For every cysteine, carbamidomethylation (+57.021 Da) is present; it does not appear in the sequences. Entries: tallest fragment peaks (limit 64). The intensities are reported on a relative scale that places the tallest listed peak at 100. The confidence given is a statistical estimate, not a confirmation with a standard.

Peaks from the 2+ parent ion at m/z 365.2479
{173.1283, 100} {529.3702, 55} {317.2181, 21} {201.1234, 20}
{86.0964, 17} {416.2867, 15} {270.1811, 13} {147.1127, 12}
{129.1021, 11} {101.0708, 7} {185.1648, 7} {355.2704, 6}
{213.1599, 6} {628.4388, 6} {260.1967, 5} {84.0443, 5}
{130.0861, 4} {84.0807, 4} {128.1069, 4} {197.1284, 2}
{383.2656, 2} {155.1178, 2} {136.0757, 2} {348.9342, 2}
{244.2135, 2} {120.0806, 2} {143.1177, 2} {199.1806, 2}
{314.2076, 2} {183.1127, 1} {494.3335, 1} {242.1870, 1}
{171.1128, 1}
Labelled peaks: 147.1127 -> y1+ +K, 260.1967 -> y2+ +L, 317.2181 -> y3+ +G, 416.2867 -> y4+ +V, 529.3702 -> y5+ +L, 628.4388 -> y6+ +V, 201.1234 -> b2+ +TV, 314.2076 -> b3+ +L, 129.1021 -> y1-H2O+, 130.0861 -> y1-NH3+, 242.1870 -> y2-H2O+, 183.1127 -> b2-H2O+, 173.1283 -> a2+, 143.1177 -> int(GL-CO), 171.1128 -> int(GL), 185.1648 -> int(VL-CO), 213.1599 -> int(VL), 270.1811 -> int(LVG), 383.2656 -> int(LVGL), 84.0807 -> Imm-K-NH3, 86.0964 -> Imm-L/I
Rank 1: TVLVGLK [0.99]
PTMs: none; Error: +2.2 ppm; Intensity explained: 89%; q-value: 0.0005; Precursor neutral mass: 728.481 Da; Order not shown by the fragments: none

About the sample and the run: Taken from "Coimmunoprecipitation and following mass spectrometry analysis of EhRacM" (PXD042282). Sampled organism(s): Entamoeba histolytica HM-1:IMSS. Experimental condition: strain: HM-1:IMSS; material: trophozoites; genotype: HA-EhRacM overexpression; treatment: DSP crosslinking; medium: BIS medium; extract: anti-HA co-immunoprecipitation eluate. The peptides result from digestion with trypsin. Source instrument: Orbitrap Fusion Lumos.